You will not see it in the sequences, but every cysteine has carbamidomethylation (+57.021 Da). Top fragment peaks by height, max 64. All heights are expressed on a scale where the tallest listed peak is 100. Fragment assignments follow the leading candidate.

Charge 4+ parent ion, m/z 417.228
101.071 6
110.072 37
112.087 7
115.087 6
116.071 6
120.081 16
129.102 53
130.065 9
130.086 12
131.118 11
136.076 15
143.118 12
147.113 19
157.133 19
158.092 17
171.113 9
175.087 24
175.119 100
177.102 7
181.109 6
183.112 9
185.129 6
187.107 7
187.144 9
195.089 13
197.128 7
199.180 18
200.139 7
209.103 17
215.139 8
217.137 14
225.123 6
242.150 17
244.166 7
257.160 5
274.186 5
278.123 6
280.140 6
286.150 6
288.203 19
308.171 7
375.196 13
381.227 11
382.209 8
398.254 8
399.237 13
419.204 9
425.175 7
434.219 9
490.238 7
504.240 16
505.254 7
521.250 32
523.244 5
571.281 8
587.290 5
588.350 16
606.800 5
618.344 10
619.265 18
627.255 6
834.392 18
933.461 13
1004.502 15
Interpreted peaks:
y1 +R	175.12
y3 +AE	375.20
y4 +E	504.24
y5 +D	619.27
y7 +SK	834.39
y8 +V	933.46
y9 +A	1004.50
y10^2 +H	571.28
y11^2 +A	606.80
y1-NH3	158.09
y2-H2O	286.15
a2	199.18
int(AHA)	280.14
int(VAH)	308.17
imm. Q	101.07
imm. H	110.07
imm. R-NH3	112.09
What it could be:
  ILQVAHAVSKDEAER: 98%
Modified residues: none
Calculated mass: 1664.8846 Da
Bond coverage: 9 of 14
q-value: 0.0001
Protein match: Nucleolar protein 4 (NCU06217, Q7SBA6)
Taxon: Neurospora crassa
Measured neutral mass: 1664.883 Da
Order not shown by the fragments: I1-V4, S9-K10, A13-E14

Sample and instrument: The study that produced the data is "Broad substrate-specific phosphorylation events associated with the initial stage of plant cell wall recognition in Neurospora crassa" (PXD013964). The analysed material came from Neurospora crassa. Sample details: strain: FGSC 2489; genotype: wild type; medium: Vogel's salts, pre-grown on 2% sucrose; treatment: glucomannodextrins; dose: 2 mM; time: 2 minute. The sample was digested using trypsin. Acquired on Q Exactive.